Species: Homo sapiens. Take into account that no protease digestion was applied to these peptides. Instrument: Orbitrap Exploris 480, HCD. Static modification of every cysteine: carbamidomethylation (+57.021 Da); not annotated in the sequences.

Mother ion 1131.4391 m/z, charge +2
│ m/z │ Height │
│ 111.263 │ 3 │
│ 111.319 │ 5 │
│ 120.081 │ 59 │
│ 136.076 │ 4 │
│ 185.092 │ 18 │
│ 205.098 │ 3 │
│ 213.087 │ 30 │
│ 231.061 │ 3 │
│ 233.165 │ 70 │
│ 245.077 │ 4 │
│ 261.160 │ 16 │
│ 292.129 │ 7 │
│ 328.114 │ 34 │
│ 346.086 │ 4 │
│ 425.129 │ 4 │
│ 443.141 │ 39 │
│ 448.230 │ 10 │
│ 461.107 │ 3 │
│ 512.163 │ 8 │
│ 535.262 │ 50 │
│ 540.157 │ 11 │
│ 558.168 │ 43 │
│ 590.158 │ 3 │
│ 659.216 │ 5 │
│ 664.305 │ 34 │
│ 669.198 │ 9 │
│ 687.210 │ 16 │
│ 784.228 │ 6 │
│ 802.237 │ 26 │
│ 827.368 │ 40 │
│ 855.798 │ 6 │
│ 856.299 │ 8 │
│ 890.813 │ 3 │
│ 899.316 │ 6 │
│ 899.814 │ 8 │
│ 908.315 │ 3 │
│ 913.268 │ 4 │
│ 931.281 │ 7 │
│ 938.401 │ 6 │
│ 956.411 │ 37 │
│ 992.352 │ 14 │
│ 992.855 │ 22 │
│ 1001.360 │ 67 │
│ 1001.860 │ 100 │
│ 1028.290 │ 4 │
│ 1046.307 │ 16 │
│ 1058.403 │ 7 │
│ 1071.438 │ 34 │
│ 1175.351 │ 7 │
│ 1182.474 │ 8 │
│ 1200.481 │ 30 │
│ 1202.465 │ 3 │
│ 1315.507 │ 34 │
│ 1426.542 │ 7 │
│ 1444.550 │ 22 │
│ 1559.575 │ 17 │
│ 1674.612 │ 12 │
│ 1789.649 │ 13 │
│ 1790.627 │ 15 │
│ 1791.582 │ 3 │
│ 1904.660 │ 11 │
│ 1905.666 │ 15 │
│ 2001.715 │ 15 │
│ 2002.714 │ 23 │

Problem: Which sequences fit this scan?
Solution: FLPDDDDEDEDEYESRSW 99%

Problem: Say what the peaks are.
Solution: 120.081: imm. F | 136.076: imm. Y | 185.092: internal-PD-CO | 205.098: y1 | 213.087: internal-PD | 231.061: internal-DD | 233.165: a2 | 245.077: internal-DE | 261.160: b2 | 292.129: y2 | 328.114: internal-PDD | 346.086: internal-DDD | 443.141: internal-PDDD | 448.230: y3 | 535.262: y4 | 558.168: internal-PDDDD | 664.305: y5 | 687.210: internal-PDDDDE | 827.368: y6 | 938.401: y7-H2O | 956.411: y7 | 992.352: y16-H2O²⁺ | 992.855: y16-NH3²⁺ | 1001.360: y16²⁺ | 1001.860: y16²⁺ iso1 | 1071.438: y8 | 1182.474: y9-H2O | 1200.481: y9 | 1315.507: y10 | 1426.542: y11-H2O | 1444.550: y11 | 1559.575: y12 | 1674.612: y13 | 1904.660: y15 | 1905.666: y15 iso1 | 2001.715: y16 | 2002.714: y16 iso1

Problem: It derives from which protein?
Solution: RNA-binding protein 27 (RBM27, Q9P2N5), residues 1041 to 1058.

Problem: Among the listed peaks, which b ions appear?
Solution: b2.

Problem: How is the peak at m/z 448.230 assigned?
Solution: That's y3 at m/z 448.230, in other words the last 3 residues (RSW), charge 1+.